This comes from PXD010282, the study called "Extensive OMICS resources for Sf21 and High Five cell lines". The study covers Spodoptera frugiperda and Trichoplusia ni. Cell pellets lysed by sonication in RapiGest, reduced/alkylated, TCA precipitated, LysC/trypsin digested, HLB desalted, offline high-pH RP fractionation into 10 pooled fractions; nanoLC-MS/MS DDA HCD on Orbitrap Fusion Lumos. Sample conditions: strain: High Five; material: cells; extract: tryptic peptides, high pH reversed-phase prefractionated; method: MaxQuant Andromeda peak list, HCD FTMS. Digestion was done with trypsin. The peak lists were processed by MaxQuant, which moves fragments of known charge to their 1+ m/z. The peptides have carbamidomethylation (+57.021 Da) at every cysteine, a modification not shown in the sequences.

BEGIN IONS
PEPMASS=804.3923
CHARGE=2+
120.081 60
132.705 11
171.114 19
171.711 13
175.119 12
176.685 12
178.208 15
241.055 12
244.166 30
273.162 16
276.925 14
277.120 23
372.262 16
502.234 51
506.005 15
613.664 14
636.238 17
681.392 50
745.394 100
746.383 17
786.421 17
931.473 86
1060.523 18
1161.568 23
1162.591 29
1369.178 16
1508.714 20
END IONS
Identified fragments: 244.17 y2 | 372.26 y3 | 745.39 y6 | 931.47 y7 | 1060.52 y8 | 1161.57 y9 | 1508.71 y12 | 171.11 b2 | 681.39 y6-CH4SO | 277.12 FE internal | 502.23 PEM[Oxidation]K internal | 120.08 immonium F
Best candidate: VAFETEWPEM[Oxidation]KPK, almost certain, 99%
PTMs: oxidation on M10 | Calculated mass: 1606.7701 Da | Mass error: -0.1 ppm | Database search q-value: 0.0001 | Protein: glutathione transferase (LOC113497263, A0A7E5VWQ0) | Taxon: Trichoplusia ni | Precursor neutral mass: 1606.770 Da | Stretches of unproven order: F3-E4, P8-M10, P12-K13